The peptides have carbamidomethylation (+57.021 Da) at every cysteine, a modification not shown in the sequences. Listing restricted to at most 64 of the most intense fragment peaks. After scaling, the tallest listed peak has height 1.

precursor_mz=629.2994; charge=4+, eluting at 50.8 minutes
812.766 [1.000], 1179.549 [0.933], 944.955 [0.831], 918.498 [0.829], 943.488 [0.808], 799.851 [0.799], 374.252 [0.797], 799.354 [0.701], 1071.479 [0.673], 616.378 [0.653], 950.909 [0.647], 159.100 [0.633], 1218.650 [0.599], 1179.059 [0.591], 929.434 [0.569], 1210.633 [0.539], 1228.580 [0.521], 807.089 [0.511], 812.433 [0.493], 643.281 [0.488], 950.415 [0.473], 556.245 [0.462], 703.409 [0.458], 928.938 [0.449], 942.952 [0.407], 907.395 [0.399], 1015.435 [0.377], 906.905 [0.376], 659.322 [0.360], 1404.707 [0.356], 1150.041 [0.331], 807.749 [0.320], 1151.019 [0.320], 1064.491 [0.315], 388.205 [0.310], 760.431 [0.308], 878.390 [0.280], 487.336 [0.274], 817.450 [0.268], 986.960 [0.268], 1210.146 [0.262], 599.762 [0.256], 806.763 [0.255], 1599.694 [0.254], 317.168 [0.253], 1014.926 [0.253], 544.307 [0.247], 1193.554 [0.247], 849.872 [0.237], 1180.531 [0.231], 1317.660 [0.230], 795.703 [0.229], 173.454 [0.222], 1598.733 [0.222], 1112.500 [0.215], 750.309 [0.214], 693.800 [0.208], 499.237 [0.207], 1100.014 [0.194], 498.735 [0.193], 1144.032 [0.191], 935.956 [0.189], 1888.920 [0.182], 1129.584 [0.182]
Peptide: LSRLESGGTNPTSSDSYSDRASAR
Match confidence: 99%
Molecular formula: C100H164N34O42 | Calculated monoisotopic mass: 2513.1742 Da | Error: -2.3 ppm | Share of listed intensity explained: 59% | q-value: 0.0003
Fragment annotation: 918.498: c9, 799.851: z15^2+ isotope, 374.252: c3, 799.354: z15^2+, 1071.479: z21^2+, 616.378: c5, 950.909: z19^2+ isotope, 159.100: z1, 1179.059: c23^2+, 929.434: c18^2+ isotope, 643.281: z12^2+, 950.415: z19^2+, 556.245: z10^2+, 703.409: c6, 928.938: c18^2+, 1015.435: z20^2+ isotope, 906.905: z18^2+, 659.322: z6, 1404.707: c14, 1064.491: c20^2+, 388.205: z4, 760.431: c7, 878.390: z17^2+, 487.336: c4, 817.450: c8, 599.762: z11^2+, 317.168: z3, 1014.926: z20^2+, 544.307: z5, 849.872: z16^2+, 1317.660: c13, 795.703: z23^3+, 1112.500: z10+1, 693.800: z13^2+, 499.237: z9^2+ isotope, 1100.014: c21^2+, 498.735: z9^2+, 1129.584: c11

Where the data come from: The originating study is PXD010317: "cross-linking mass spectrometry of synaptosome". The sample analysed here came from Mus musculus. Conditions of this sample: run type: fraction series; strain: C57BL/6; material: hippocampus; extract: synaptosome fraction; treatment: DSSO cross-linking; fraction: SCX fraction 17. The protease here was trypsin. Precursors were fragmented using ETD; instrument: LTQ Orbitrap Elite.